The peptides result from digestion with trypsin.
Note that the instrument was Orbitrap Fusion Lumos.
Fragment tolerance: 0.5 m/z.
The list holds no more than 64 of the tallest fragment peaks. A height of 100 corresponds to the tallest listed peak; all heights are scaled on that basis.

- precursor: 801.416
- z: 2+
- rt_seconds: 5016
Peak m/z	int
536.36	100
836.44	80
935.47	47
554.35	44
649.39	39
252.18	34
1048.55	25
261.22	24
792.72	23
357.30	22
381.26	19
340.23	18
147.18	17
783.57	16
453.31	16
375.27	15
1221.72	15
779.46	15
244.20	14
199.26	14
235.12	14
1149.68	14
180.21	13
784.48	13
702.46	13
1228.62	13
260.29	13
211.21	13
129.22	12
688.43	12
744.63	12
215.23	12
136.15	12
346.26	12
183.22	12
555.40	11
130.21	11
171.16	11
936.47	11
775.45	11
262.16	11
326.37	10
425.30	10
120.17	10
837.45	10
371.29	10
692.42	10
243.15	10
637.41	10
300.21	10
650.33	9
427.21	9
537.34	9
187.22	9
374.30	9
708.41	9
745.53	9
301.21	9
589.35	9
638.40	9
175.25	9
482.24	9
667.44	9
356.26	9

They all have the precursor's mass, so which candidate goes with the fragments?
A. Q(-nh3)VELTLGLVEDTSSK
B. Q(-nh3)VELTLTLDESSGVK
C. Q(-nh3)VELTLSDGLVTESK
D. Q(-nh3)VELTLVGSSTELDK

Q(-nh3)VELTLVGSSTELDK, option D. Ion matches (b and y): 13 for A, 10 for B, 10 for C and 15 for D.

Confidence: good, 85%
Fragment assignments:
m/z 147.18: y1+
m/z 262.16: y2+
m/z 375.27: y3+
m/z 692.42: y6+
m/z 779.46: y7+
m/z 836.44: y8+
m/z 935.47: y9+
m/z 1048.55: y10+
m/z 1149.68: y11+
m/z 211.21: b2+
m/z 340.23: b3+
m/z 453.31: b4+
m/z 554.35: b5+
m/z 667.44: b6+
m/z 129.22: y1-H2O+
m/z 244.20: y2-H2O+
m/z 357.30: y3-H2O+
m/z 536.36: b5-H2O+
m/z 649.39: b6-H2O+
m/z 183.22: a2+
m/z 425.30: a4+
m/z 792.72: p-H2O++
m/z 555.40: b5+ 13C
m/z 837.45: y8+ 13C
m/z 936.47: y9+ 13C